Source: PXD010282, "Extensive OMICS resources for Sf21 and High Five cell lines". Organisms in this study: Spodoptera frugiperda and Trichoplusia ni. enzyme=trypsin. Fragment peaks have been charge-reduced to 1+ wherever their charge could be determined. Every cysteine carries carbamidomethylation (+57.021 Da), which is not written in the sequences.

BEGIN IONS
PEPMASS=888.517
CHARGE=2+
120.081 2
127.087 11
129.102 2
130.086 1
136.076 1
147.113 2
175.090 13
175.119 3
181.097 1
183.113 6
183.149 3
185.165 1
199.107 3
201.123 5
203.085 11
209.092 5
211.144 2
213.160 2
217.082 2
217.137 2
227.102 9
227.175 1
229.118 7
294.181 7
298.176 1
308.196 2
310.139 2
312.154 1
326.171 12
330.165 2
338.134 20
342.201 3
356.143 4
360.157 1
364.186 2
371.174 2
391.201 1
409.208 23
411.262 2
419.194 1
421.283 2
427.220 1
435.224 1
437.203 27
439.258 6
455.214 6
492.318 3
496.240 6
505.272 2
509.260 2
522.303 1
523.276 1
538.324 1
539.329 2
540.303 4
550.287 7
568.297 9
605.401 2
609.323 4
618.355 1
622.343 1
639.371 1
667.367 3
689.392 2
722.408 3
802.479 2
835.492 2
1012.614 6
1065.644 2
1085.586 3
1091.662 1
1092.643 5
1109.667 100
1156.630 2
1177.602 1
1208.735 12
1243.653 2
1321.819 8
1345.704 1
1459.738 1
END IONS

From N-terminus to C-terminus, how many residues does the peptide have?
It contains 16 residues.

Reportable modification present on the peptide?
The answer is no.

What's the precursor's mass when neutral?
1775.019 Da = 2 × (m/z − 1.00728).

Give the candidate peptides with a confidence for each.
{"EPEVLVPPILAITTQR": "99%"}

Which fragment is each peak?
y1 175.119, internal-PI-CO 183.149, internal-VL-CO 185.165, a2 199.107, internal-EV-CO 201.123, b2-H2O 209.092, internal-PI 211.144, internal-VL 213.160, b2 227.102, internal-IL 227.175, internal-EV 229.118, internal-VPP 294.181, internal-PPI 308.196, internal-PEV 326.171, b3-H2O 338.134, internal-EVL 342.201, b3 356.143, internal-PPIL 421.283, a4 427.220, b4-H2O 437.203, internal-PEVL 439.258, b4 455.214, internal-PPILA 492.318, y4 505.272, internal-PEVLV 538.324, a5 540.303, b5-H2O 550.287, b5 568.297, internal-PPILAI 605.401, y5 618.355, a6 639.371, b6 667.367, y6 689.392, y7 802.479, y9 1012.614, y10-H2O 1091.662, y10-NH3 1092.643, y10 1109.667, y11 1208.735, y12 1321.819